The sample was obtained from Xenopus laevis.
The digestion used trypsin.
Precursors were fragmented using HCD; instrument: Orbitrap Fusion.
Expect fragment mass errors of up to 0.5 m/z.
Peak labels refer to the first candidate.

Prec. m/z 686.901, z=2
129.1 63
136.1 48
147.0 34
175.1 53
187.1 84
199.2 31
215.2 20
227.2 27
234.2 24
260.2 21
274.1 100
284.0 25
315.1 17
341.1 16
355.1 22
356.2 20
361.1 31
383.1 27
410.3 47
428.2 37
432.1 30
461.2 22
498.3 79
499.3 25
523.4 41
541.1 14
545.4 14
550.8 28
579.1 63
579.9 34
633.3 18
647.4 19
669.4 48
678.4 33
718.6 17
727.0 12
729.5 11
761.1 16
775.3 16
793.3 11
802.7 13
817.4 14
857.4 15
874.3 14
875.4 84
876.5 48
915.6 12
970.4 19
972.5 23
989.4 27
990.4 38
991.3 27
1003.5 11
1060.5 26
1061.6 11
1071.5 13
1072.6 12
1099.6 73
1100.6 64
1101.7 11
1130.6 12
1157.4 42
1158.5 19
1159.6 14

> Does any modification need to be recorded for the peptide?
No, nothing to report.

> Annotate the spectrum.
y1 +R at 175.1; y2 +V at 274.1; y7 at 875.4; y8 +D at 990.4; b2 +IL at 227.2; b3 +R at 383.1; b4 +D at 498.3; b7 +PVY at 857.4; b8 +L at 970.4; b9 +E at 1099.6; y8-H2O at 972.5; a2 at 199.2; a3 at 355.1; p-H2O++ at 678.4; Imm-Y at 136.1; y7 iso1 at 876.5; y8 iso1 at 991.3; b9 iso1 at 1100.6

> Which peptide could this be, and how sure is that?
{"ILRDPVYLEVR": 0.99}

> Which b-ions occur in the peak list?
b2, b3, b4, b7, b8 and b9.

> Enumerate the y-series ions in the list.
y1, y2, y7 and y8.

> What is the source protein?
Zona pellucida sperm-binding protein 4 (zp4.L, Q05AT7), residues 337 to 347 (not unique: other genes encoding it, 1).